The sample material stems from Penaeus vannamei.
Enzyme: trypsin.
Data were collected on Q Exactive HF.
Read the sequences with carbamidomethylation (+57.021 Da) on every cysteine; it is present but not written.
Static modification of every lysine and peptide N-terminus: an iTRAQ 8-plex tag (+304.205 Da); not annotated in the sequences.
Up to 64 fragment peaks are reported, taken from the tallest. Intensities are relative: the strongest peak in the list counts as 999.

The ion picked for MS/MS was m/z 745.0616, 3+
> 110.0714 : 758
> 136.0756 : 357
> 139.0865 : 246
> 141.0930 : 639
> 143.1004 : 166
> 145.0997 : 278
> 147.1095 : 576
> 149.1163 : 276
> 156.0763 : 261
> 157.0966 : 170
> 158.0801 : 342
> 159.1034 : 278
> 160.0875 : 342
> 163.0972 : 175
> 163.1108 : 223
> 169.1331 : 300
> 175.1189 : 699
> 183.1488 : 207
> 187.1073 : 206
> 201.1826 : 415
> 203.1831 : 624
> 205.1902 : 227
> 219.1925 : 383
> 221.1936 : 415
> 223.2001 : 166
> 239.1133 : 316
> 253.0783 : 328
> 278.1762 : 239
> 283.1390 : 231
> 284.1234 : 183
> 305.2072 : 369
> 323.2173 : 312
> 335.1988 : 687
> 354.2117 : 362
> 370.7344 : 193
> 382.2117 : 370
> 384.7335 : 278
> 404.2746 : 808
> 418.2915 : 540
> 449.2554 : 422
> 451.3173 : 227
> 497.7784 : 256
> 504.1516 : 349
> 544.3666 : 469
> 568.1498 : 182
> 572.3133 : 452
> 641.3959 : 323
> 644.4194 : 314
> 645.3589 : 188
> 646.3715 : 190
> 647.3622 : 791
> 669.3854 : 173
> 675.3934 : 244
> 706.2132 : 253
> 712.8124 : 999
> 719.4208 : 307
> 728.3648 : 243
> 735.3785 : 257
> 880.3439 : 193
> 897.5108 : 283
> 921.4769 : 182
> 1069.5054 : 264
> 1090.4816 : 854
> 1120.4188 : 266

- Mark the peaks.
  {"H immonium": 110.07, "Y immonium": 136.08, "y1": 175.12, "b2++": 278.18, "b3++": 335.20, "b4++": 384.73, "b1": 418.29, "b5++": 449.26, "b6++": 497.78, "y5": 572.31, "a3": 641.40, "b3": 669.39, "y6": 735.38, "b5": 897.51, "y9": 1069.51}

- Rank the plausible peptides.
  LHNVEPVAGNYYPVNSR
Conf.: 99%

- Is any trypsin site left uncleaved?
  No site was missed.

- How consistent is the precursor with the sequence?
  The deviation from the calculated m/z of 745.0604 is +1.6 ppm.